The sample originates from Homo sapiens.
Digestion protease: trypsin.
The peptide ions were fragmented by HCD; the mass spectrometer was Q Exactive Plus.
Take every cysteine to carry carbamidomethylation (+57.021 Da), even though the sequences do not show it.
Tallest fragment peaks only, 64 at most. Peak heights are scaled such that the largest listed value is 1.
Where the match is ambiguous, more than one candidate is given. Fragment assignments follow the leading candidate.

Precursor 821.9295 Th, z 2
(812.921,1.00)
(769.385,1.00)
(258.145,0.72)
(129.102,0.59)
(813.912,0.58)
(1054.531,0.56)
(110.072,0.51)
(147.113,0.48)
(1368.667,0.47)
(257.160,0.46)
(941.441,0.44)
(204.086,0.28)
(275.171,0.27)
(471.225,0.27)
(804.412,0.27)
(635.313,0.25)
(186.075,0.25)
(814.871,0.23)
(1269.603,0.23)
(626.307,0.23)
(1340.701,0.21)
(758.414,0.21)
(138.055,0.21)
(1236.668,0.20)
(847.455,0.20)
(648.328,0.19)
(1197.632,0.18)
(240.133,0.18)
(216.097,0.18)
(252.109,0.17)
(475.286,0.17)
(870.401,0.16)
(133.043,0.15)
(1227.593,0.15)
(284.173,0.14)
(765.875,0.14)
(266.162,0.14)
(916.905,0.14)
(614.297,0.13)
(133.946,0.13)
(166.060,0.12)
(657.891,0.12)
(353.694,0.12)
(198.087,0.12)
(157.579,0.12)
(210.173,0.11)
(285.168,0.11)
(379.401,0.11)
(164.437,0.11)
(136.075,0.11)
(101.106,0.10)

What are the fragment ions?
101.106 is immonium K | 129.102 is y1-18 | 147.113 is y1 | 198.087 is int(NT-18) | 216.097 is int(NT) | 257.160 is y2-18 | 258.145 is y2-17 | 275.171 is y2 | 285.168 is b2 | 471.225 is b9^2+ | 475.286 is y4 | 626.307 is b12-18^2+ | 635.313 is b12^2+ | 812.921 is prec-18^2+ | 870.401 is b8 | 941.441 is b9 | 1054.531 is b10 | 1269.603 is b12 | 1340.701 is y13-18 | 1368.667 is b13

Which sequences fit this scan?
1) QRQEGEAAALNTVQK	0.99

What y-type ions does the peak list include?
y1, y2 and y4.

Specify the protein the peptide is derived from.
Rootletin (CROCC, Q5TZA2), residues 1821 to 1835.